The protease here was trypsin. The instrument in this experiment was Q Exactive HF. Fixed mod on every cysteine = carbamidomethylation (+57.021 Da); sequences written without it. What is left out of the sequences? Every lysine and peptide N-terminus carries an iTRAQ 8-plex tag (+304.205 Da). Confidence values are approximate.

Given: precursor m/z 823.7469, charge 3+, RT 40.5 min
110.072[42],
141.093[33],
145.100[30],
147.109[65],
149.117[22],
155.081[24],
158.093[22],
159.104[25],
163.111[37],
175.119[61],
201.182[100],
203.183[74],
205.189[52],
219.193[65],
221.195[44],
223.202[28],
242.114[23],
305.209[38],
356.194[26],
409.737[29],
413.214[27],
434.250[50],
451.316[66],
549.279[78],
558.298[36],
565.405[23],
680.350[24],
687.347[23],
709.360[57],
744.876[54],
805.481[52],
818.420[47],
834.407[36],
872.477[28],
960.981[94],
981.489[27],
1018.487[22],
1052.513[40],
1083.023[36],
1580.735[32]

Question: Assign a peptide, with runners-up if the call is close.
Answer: EN[Deamidated]LRAPGSASEAFFEQGPTR
Confidence: near certain

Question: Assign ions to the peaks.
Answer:
155.081 → int PG
158.093 → y1-NH3
175.119 → y1
242.114 → int PGS
356.194 → y3-NH3
409.737 → b4^2
413.214 → y4-NH3
434.250 → b1
549.279 → b2
558.298 → y5
687.347 → y6
709.360 → b11^2
744.876 → b12^2
818.420 → b13^2
834.407 → y7
872.477 → b5-NH3
960.981 → y18^2
981.489 → y8
1018.487 → y19^2
1052.513 → y9
1580.735 → y15

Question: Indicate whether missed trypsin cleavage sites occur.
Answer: It contains 1, located after R4.

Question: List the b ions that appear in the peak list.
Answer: b1, b2, b4, b11, b12 and b13.

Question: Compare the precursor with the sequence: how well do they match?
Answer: Computed m/z 823.7486, giving -2.0 ppm error.